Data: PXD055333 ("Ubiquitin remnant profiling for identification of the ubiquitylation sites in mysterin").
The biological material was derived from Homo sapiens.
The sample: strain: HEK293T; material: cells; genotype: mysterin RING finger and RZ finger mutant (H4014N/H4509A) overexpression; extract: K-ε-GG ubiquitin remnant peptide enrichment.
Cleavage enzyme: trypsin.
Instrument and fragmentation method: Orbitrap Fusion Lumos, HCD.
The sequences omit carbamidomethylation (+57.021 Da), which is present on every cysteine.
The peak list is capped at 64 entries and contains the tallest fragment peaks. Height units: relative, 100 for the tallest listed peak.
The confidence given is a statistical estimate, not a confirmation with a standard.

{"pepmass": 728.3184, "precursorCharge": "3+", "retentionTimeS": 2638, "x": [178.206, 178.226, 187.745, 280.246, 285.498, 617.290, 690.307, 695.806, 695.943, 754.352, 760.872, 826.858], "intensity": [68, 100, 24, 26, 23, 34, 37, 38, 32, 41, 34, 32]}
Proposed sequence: K(gg)CQYVGNCSFAHSPEER
Reliability: probable
Chemical formula: C90H135N29O31S2 | Share of listed intensity explained: 30% | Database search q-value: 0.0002 | Order not fixed by the main ion series: K1-Q3, Y4-V5, G6-A11, S13-R17
Peak labels:
754.352 y6
695.806 y12(2+)
617.290 y5
826.858 y14(2+)